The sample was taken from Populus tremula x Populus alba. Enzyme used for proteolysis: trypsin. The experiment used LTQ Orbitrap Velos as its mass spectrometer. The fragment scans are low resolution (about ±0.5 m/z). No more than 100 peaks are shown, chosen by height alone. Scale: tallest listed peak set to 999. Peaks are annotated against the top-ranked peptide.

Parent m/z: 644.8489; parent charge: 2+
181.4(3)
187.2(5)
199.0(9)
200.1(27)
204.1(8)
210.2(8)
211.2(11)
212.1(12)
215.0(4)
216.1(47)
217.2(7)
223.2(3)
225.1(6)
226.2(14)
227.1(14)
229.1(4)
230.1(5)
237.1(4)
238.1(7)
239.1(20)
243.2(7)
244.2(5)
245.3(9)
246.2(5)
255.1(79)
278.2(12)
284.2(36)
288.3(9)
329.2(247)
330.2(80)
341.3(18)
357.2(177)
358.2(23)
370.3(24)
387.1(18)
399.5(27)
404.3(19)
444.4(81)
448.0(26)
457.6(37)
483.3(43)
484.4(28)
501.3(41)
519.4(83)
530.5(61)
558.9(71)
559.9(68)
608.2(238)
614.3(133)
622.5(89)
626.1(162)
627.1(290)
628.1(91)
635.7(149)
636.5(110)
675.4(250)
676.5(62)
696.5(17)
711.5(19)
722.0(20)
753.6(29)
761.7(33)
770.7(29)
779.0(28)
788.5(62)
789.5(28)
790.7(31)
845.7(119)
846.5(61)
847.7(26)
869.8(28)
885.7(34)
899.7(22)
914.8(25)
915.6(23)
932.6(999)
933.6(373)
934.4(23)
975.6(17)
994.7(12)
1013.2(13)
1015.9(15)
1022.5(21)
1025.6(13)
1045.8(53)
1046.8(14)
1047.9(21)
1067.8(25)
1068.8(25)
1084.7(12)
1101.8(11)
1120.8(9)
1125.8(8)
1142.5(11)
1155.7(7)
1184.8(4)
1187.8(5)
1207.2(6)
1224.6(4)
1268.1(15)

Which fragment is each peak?
519.4  y5
675.4  y7
788.5  y8
845.7  y9
932.6  y10
1045.8  y11
357.2  b2
444.4  b3
614.3  b5
885.7  b8
915.6  y10-NH3
483.3  b4-H2O
1067.8  b10-H2O
216.1  a1
329.2  a2
635.7  prec-H2O++
358.2  b2 13C
676.5  y7 13C
789.5  y8 13C
846.5  y9 13C
933.6  y10 13C
1046.8  y11 13C

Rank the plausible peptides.
* [Carbamidomethyl]-WISGIGVDSIGK (85%)

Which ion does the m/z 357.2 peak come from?
Peak at m/z 357.2, assigned b2: the first 2 residues (WI), charge 1+.